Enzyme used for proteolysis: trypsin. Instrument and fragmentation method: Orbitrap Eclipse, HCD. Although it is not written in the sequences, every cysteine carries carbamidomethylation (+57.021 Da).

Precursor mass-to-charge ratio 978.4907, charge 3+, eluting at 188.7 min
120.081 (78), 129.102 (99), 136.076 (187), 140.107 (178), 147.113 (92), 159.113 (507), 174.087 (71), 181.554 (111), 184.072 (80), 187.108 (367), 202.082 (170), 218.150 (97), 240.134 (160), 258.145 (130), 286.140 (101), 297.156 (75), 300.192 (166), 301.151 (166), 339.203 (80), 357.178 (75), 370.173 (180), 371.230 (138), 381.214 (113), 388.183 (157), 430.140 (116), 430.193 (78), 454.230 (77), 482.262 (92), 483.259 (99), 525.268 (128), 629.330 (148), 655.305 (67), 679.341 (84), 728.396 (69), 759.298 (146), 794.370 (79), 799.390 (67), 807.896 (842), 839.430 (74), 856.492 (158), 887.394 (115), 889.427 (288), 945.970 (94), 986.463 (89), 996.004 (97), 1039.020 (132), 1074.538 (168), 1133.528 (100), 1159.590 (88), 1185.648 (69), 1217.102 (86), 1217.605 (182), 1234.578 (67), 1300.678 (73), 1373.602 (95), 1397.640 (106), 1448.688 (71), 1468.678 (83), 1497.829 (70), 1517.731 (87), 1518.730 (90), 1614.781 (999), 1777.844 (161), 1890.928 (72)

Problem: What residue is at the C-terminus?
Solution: K, lysine.

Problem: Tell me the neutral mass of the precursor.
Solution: From (m/z − 1.00728) × 3 we get 2932.450 Da.

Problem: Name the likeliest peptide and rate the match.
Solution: SVNSLDGLASVLYPGCDTLDKVFTYAK (99%)

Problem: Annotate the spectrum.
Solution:
ion	m/z
y1+	147.113
y2+	218.150
y3+	381.214
y4+	482.262
y5+	629.330
y6+	728.396
y7+	856.492
y10+	1185.648
y11+	1300.678
y13+	1517.731
y14+	1614.781
y14++	807.896
y15+	1777.844
y15++	889.427
y16+	1890.928
y16++	945.970
y18++	1039.020
y19++	1074.538
y21++	1159.590
y22++	1217.102
b2+	187.108
b3+	301.151
b4+	388.183
y1-H2O+	129.102
b4-H2O+	370.173
b5-H2O+	483.259
b7-H2O+	655.305
b9-H2O+	839.430
b23-H2O++	1217.605
a2+	159.113
int. NS-CO	174.087
int. NS-H2O	184.072
int. NS	202.082
int. ASV-H2O	240.134
int. ASV	258.145
int. LDG	286.140
int. SVL	300.192
int. DGLA	357.178
int. LASV	371.230
int. PGCD	430.140
int. NSLD	430.193
imm. F	120.081
imm. Y	136.076
y13+ isotope	1518.730

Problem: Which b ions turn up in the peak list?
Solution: b2, b3 and b4.

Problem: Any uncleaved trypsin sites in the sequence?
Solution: It contains 1, located after K21.

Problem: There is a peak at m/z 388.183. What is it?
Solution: m/z 388.183 is assigned as b4+, that is, the first 4 residues (SVNS), charge 1+.